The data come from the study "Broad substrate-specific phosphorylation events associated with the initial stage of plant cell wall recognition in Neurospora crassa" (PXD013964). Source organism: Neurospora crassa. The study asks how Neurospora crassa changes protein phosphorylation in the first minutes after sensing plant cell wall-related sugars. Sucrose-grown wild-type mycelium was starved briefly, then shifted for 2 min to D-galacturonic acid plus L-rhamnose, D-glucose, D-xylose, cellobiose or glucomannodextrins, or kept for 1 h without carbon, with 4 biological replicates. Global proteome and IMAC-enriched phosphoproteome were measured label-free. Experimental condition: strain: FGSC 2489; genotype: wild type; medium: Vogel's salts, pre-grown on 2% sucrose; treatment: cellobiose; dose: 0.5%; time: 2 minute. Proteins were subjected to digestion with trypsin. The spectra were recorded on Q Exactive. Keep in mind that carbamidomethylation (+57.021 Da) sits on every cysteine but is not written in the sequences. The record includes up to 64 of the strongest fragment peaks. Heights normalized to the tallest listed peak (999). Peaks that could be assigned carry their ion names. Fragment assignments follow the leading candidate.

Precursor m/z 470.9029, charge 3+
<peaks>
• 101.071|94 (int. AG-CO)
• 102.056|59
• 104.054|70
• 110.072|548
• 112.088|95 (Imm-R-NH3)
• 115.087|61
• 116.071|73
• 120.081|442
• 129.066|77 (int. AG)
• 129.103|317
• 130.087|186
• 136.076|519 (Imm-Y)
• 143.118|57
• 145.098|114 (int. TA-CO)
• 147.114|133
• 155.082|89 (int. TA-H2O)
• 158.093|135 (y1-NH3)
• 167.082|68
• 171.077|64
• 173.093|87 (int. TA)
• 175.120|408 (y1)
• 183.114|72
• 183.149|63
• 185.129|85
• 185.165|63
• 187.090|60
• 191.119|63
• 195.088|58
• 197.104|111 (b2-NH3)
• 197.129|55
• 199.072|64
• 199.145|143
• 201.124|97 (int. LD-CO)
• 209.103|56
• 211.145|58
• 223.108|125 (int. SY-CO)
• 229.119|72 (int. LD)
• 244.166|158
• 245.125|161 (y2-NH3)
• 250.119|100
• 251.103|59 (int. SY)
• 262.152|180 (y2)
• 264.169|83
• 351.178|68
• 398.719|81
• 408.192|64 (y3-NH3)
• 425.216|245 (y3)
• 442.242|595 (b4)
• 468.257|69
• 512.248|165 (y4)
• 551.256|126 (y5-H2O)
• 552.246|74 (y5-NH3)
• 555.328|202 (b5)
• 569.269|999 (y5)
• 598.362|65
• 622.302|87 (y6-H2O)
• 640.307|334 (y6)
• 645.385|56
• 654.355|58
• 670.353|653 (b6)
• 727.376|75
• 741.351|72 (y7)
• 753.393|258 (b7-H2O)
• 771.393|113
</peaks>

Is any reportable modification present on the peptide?
Modifications to report: none.

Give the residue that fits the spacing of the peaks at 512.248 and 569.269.
The residue mass of glycine (G) is 57.021, which matches the gap of 57.021.

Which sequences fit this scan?
GRLDLDTAGSYSR
Certainty: 0.99

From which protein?
Hydrolase (NCU05387, Q1K8H5), residues 445 to 457.